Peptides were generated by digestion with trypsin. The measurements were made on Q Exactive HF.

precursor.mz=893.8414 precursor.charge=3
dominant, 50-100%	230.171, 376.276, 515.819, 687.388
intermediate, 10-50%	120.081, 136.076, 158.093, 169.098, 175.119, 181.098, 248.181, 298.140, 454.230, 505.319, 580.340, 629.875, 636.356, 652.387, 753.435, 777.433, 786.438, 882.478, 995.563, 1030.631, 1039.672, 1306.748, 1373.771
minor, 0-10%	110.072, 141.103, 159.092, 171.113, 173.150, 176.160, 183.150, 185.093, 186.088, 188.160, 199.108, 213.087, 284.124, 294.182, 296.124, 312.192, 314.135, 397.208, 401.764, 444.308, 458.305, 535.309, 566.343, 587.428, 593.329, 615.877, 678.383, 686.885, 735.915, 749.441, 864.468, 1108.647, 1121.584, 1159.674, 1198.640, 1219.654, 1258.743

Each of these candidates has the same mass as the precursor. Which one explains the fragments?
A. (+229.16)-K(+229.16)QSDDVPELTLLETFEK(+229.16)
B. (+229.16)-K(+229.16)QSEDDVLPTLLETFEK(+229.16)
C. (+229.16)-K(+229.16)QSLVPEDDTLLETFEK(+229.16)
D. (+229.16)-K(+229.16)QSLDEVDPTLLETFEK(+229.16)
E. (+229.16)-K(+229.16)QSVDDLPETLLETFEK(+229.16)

It is D, (+229.16)-K(+229.16)QSLDEVDPTLLETFEK(+229.16). Per candidate, the matched b and y ions number 11 for A, 14 for B, 12 for C, 21 for D and 11 for E.

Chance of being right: 99%
Fragment annotation: immonium F = 120.081 | int. PT-CO = 171.113 | int. PT-H2O = 181.098 | int. DP-CO = 185.093 | int. PT = 199.108 | int. DP = 213.087 | cleaved tag = 230.171 | int. PTL-H2O = 294.182 | int. DPT-H2O = 296.124 | int. PTL = 312.192 | int. DPT = 314.135 | y1 = 376.276 | b3++ = 401.764 | b4++ = 458.305 | y2 = 505.319 | b5++ = 515.819 | b6++ = 580.340 | b1 = 587.428 | b7++ = 629.875 | y3 = 652.387 | b8-H2O++ = 678.383 | b8++ = 687.388 | b9++ = 735.915 | y4 = 753.435 | b10-H2O++ = 777.433 | b10++ = 786.438 | y5-H2O = 864.468 | y5 = 882.478 | y6 = 995.563 | b5 = 1030.631 | y7 = 1108.647 | b6 = 1159.674 | b7 = 1258.743 | y9 = 1306.748 | b8 = 1373.771